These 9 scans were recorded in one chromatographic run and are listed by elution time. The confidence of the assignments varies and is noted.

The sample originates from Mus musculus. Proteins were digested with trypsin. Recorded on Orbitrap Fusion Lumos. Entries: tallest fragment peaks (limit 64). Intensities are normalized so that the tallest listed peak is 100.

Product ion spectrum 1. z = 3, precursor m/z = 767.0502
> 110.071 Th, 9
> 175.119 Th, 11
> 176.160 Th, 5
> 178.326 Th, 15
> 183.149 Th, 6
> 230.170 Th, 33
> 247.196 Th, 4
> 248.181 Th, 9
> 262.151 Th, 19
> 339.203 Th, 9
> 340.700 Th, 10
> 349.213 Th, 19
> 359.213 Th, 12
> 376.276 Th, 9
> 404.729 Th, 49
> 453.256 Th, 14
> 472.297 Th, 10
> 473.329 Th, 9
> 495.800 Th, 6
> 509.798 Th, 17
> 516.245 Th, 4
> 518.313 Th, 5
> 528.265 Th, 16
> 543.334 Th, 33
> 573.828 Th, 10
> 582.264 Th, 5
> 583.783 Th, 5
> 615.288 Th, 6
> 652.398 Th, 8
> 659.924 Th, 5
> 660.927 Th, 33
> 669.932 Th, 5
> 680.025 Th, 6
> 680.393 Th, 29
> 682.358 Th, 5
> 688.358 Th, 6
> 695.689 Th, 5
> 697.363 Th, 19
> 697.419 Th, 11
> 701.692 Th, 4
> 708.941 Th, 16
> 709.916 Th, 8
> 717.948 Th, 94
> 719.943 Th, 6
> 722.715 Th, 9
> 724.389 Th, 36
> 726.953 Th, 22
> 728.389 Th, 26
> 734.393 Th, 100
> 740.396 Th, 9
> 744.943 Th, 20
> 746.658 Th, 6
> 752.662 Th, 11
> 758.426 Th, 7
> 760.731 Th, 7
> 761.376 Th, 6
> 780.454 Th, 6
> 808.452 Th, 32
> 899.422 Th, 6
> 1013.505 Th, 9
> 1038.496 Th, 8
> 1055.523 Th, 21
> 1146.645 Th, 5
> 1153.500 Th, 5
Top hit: [TMT6plex]-EIAHQPLQPTGPSS[Phospho]RESR
Confidence: low
Alternatives: [TMT6plex]-EIAHQPLQPTGPS[Phospho]SRESR (low); [TMT6plex]-EIAHQPLQPT[Phospho]GPSSRESR (very low)
The peaks do not settle the modification site.
Fragment ions (top candidate): imm(H) 110.071, y1 175.119, cleaved tag 230.170, y2 262.151, internal-QPL 339.203, b4++ 340.700, b1 359.213, b5++ 404.729, b6++ 453.256, b2 472.297, b7++ 509.798, y10-H3PO4++ 528.265, b3 543.334, b8++ 573.828, a4 652.398, b4 680.393, y13-H3PO4++ 697.363, p-H3PO4+++ 734.393, p-NH3+++ 761.376, a5 780.454, b5 808.452, y10-H3PO4 1055.523, b8 1146.645, y10 1153.500

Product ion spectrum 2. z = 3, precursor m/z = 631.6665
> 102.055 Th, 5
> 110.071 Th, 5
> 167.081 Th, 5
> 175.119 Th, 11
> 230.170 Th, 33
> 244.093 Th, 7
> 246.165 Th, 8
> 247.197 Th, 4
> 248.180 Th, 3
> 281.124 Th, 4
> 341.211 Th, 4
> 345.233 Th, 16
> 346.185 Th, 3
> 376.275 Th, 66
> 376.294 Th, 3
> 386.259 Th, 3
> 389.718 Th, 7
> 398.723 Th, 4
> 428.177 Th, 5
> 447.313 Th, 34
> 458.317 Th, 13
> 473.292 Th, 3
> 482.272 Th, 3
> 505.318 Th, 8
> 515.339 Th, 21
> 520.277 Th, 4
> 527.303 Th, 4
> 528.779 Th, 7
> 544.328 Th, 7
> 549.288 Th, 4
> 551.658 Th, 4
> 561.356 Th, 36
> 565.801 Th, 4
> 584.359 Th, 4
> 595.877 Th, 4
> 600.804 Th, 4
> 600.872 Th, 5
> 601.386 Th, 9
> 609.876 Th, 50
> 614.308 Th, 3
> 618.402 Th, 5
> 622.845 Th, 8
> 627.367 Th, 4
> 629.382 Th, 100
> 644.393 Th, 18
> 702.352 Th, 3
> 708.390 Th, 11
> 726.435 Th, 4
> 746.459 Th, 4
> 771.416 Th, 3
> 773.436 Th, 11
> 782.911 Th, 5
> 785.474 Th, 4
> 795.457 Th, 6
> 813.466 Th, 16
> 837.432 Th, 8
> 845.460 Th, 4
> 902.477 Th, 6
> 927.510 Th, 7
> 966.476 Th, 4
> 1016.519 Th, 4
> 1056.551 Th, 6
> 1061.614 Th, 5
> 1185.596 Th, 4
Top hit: no peptide assigned

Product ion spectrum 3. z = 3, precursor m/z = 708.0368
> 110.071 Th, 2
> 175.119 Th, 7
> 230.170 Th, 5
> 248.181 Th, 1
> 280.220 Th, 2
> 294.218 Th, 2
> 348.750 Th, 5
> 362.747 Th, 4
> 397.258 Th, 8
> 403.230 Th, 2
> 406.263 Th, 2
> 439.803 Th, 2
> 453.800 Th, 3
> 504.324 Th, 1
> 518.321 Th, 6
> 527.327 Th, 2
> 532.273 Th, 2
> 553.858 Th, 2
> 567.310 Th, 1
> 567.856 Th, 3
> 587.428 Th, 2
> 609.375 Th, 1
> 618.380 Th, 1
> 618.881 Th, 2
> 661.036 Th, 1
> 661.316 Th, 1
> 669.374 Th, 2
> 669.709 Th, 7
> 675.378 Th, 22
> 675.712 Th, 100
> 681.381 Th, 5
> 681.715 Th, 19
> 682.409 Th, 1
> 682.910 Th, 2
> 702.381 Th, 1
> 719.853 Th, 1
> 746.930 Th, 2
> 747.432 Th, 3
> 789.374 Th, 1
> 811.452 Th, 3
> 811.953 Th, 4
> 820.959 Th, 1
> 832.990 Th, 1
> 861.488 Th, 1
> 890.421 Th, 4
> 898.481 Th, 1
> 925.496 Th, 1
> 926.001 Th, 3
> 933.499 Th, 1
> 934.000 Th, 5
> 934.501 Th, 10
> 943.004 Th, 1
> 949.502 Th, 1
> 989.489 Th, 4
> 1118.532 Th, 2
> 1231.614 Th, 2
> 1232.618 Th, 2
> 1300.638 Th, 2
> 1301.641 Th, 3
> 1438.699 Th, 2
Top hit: [TMT6plex]-K[TMT6plex]HSLEVT[Phospho]QEEVQ[Deamidated]R
Confidence: fairly high
Alternatives: none in contention
Fragment ions: imm(H) 110.071, y1 175.119, cleaved tag 230.170, b1++ 294.218, b2++ 362.747, b3-H2O++ 397.258, y3 403.230, b3++ 406.263, b4-H2O++ 453.800, b5-H2O++ 518.321, b5++ 527.327, y4 532.273, b6-H2O++ 567.856, b1 587.428, b7-H3PO4++ 618.380, b7-H3PO4++ isotope 618.881, y5 661.316, p-H3PO4+++ 675.378, b8-H3PO4++ 682.409, b8-H3PO4++ isotope 682.910, b9-H3PO4++ 746.930, b9-H3PO4++ isotope 747.432, y6 789.374, b10-H3PO4++ 811.452, b10-H3PO4++ isotope 811.953, y11-H3PO4 1300.638, y11-H3PO4 isotope 1301.641

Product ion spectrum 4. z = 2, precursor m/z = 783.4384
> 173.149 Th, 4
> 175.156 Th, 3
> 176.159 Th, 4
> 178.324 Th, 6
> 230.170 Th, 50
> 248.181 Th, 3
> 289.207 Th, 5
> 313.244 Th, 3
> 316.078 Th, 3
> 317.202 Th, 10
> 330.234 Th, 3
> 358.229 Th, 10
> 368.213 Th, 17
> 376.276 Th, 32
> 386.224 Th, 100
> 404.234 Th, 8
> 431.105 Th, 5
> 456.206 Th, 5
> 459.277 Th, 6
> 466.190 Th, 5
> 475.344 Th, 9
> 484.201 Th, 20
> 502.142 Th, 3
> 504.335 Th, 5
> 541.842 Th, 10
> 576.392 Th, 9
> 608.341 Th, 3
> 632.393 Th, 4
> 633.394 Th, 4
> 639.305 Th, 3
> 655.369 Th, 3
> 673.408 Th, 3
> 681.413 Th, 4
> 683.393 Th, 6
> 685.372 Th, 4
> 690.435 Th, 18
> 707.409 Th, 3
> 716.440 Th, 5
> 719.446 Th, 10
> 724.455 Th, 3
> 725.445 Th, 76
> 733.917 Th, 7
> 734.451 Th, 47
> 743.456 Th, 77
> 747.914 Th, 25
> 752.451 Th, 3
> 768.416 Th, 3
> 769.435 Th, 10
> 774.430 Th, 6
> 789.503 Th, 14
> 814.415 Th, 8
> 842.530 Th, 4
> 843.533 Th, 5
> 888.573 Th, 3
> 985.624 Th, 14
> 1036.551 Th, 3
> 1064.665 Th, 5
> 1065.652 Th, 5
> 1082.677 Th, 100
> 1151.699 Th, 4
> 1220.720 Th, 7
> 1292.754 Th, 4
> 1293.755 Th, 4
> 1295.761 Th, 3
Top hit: [TMT6plex]-SS[Phospho]PPVVNTVK[TMT6plex]
Confidence: high
Alternatives: none in contention
Fragment ions: cleaved tag 230.170, a1 289.207, b1 317.202, y1 376.276, b2-H3PO4 386.224, a2 456.206, b2-H2O 466.190, y2 475.344, b2 484.201, y8++ 541.842, y3 576.392, internal-PPVVNT 608.341, y4-NH3 673.408, y4 690.435, p-H3PO4++ 734.451, p-H2O++ 774.430, y5 789.503, y6 888.573, y7 985.624, y8-H2O 1064.665, y8-NH3 1065.652, y8 1082.677, y9-H3PO4 1151.699

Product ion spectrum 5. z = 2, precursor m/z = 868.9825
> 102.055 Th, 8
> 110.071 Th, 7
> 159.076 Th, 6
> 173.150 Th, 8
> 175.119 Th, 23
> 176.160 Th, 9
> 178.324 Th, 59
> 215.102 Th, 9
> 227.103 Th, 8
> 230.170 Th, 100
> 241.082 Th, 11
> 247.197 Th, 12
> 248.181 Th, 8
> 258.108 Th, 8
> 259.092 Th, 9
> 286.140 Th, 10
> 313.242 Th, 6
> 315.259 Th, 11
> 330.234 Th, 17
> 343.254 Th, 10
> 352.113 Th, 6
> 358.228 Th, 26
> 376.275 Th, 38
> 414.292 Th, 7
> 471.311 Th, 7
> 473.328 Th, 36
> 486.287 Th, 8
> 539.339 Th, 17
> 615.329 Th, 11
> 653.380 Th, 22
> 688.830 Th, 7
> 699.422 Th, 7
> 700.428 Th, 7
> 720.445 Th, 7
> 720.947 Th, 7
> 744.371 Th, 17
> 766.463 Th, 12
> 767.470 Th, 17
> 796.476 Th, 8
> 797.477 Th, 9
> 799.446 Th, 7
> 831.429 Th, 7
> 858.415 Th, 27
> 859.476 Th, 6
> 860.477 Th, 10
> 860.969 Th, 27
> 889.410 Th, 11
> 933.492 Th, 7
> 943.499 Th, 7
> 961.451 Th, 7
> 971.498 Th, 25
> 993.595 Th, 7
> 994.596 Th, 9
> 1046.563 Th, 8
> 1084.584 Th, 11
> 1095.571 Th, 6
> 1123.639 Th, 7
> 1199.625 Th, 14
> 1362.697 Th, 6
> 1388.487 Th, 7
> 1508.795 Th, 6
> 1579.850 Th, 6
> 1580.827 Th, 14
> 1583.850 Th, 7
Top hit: [TMT6plex]-QQEQ[Deamidated]NIINYK[TMT6plex]
Confidence: high
Alternatives: none in contention
Fragment ions: imm(E) 102.055, cleaved tag 230.170, a1 330.234, b1 358.228, y1 376.275, b2 486.287, y2 539.339, b3 615.329, y3 653.380, b4 744.371, y4 766.463, b5 858.415, a6 943.499, b6 971.498, y6 993.595, b7 1084.584, y9-NH3 1362.697

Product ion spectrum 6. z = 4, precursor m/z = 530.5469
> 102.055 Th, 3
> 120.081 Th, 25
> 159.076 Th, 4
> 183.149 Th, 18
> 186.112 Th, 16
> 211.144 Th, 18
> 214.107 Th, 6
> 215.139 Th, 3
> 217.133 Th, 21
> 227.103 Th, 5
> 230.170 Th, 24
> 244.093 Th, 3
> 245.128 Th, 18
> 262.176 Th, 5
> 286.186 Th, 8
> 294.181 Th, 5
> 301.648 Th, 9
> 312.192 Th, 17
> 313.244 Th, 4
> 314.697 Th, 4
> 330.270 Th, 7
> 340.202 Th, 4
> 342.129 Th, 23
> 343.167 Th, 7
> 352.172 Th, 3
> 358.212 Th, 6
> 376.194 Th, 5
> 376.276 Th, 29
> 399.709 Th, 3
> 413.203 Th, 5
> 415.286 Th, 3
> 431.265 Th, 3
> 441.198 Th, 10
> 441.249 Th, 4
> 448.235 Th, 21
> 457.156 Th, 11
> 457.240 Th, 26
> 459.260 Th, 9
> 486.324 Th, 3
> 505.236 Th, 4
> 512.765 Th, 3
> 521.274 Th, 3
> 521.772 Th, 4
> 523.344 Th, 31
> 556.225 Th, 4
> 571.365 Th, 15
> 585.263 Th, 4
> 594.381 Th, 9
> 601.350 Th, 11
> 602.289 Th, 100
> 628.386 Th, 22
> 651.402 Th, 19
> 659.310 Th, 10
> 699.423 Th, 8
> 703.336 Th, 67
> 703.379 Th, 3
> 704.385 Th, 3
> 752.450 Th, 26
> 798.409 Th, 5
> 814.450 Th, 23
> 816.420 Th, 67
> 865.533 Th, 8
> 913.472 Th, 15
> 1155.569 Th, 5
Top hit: [TMT6plex]-LK[Succinyl]GADPEDVITGAFK[TMT6plex]
Confidence: fairly high
Alternatives: none in contention
Fragment ions: imm(E) 102.055, imm(F) 120.081, cleaved tag 230.170, internal-GAD 244.093, y2++ 262.176, b2++ 286.186, b3++ 314.697, internal-DPE 342.129, y1 376.276, internal-PEDV 441.198, internal-DPED 457.156, y2 523.344, b2 571.365, y3 594.381, b3 628.386, y4 651.402, b4 699.423, y5 752.450, b5 814.450, y6 865.533, b8 1155.569

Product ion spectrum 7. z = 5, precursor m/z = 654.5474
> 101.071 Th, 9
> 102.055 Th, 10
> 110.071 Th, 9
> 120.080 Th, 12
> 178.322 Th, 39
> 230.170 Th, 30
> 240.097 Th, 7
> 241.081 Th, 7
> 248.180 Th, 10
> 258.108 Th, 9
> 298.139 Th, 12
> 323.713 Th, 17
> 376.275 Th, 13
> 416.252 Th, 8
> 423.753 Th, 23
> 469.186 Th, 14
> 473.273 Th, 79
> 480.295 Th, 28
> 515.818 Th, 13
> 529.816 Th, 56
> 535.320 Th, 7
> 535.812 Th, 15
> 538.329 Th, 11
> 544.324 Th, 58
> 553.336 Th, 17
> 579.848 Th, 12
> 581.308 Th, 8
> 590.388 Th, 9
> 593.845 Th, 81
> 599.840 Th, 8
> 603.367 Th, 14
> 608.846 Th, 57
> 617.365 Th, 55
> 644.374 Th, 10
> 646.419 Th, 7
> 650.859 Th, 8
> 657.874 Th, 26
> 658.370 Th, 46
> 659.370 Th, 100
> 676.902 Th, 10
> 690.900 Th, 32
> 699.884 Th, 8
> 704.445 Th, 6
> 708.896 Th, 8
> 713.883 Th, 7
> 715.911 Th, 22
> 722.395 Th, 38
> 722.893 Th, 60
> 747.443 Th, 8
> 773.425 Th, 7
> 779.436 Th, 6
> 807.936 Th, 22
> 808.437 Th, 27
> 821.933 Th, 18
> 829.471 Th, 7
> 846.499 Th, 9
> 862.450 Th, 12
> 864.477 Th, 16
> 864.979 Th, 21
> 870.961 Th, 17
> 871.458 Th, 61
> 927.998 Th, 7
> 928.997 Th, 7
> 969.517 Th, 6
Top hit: [TMT6plex]-EN[Deamidated]K[TMT6plex]NLQQEIS[Phospho]DLTEQIAEGGK[TMT6plex]R
Confidence: medium
Alternatives: [TMT6plex]-ENK[TMT6plex]N[Deamidated]LQQEIS[Phospho]DLTEQIAEGGK[TMT6plex]R (very low)
Fragment ions (top candidate): imm(Q) 101.071, imm(E) 102.055, cleaved tag 230.170, internal-QE-H2O 240.097, internal-QE 258.108, y4++ 323.713, b3++ 416.252, y6++ 423.753, b4++ 473.273, y7++ 480.295, b5++ 529.816, y8-H2O++ 535.320, y8-NH3++ 535.812, y8++ 544.324, b6++ 593.845, y9-H2O++ 599.840, y9++ 608.846, y4 646.419, y10-NH3++ 650.859, b7++ 657.874, y10++ 659.370, b8-NH3++ 713.883, y11++ 715.911, b8++ 722.395, b8++ isotope 722.893, y12++ 773.425, y13-H3PO4++ 807.936, y13-H3PO4++ isotope 808.437, y6-NH3 829.471, y6 846.499, y14-H3PO4++ 864.477, y14-H3PO4++ isotope 864.979, b11-H3PO4++ 870.961, y15-H3PO4++ 928.997

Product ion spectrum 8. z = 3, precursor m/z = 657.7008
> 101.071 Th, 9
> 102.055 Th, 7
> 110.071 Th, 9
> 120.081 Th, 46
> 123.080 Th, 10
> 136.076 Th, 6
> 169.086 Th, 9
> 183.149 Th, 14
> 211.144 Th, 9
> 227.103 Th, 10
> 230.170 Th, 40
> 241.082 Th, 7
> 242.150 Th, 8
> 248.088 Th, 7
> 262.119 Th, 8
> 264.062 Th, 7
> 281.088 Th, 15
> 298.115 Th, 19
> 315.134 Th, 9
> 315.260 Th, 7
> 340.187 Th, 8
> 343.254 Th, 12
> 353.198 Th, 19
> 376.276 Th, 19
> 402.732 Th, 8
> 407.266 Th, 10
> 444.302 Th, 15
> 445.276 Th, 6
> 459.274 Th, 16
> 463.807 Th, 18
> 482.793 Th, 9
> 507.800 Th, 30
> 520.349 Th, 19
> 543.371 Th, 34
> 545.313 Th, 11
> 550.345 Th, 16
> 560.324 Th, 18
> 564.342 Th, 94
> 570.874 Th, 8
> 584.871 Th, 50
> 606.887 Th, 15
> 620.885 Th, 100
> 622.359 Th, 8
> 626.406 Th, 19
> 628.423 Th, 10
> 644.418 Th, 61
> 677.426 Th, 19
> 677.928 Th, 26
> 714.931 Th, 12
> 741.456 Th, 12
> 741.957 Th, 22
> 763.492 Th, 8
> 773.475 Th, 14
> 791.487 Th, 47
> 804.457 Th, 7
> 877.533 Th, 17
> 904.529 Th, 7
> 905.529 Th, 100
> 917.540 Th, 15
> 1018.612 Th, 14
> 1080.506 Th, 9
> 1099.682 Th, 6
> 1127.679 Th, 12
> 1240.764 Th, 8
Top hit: [TMT6plex]-GRFDVLPLLLQANGND
Confidence: high
Alternatives: none in contention
Fragment ions: imm(Q) 101.071, imm(F) 120.081, cleaved tag 230.170, y2 248.088, b4++ 353.198, b5++ 402.732, b6++ 459.274, b7++ 507.800, b8++ 564.342, b9++ 620.885, b10++ 677.426, b10++ isotope 677.928, b11++ 741.456, b5 804.457, b6 917.540, a8 1099.682, b8 1127.679, b9 1240.764

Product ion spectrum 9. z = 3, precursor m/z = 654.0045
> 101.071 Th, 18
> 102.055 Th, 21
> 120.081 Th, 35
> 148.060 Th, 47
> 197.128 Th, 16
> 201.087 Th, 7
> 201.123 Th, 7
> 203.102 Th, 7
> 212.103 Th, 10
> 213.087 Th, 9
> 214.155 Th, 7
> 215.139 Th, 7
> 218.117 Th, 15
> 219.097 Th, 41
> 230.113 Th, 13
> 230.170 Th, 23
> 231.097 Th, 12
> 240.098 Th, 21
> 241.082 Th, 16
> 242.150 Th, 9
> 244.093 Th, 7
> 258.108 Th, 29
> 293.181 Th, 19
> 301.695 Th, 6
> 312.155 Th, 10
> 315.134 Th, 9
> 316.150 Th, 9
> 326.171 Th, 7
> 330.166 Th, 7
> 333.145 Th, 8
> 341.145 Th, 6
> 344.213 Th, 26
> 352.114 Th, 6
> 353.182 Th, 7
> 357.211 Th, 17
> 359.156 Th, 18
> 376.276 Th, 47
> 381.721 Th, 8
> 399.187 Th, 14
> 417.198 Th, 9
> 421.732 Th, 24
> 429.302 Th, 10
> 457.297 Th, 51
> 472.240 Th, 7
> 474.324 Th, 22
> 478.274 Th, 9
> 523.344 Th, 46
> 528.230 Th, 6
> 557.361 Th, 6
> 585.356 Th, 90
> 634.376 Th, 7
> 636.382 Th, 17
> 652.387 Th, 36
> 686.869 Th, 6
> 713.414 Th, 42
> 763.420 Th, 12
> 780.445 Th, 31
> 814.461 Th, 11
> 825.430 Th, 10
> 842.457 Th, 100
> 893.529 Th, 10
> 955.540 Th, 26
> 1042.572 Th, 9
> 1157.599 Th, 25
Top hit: [TMT6plex]-NLQQEISDLTEQIAE
Confidence: high
Alternatives: none in contention
Fragment ions: imm(Q) 101.071, imm(E) 102.055, y1 148.060, internal-LT-H2O 197.128, y2-H2O 201.087, internal-IS 201.123, internal-TE-CO 203.102, internal-TE-H2O 213.087, internal-LQ-CO 214.155, internal-LT 215.139, y2 219.097, internal-QE-CO 230.113, cleaved tag 230.170, internal-TE 231.097, internal-QE-H2O 240.098, internal-LQ 242.150, internal-QE 258.108, internal-EIS-H2O 312.155, internal-ISD 316.150, internal-EIS 330.166, internal-TEQ-H2O 341.145, b1 344.213, internal-TEQ 359.156, internal-SDLT 417.198, a2 429.302, b2 457.297, internal-LTEQ 472.240, a3 557.361, b3 585.356, b4 713.414, a5 814.461, b5-NH3 825.430, b5 842.457, b6 955.540, b7 1042.572, b8 1157.599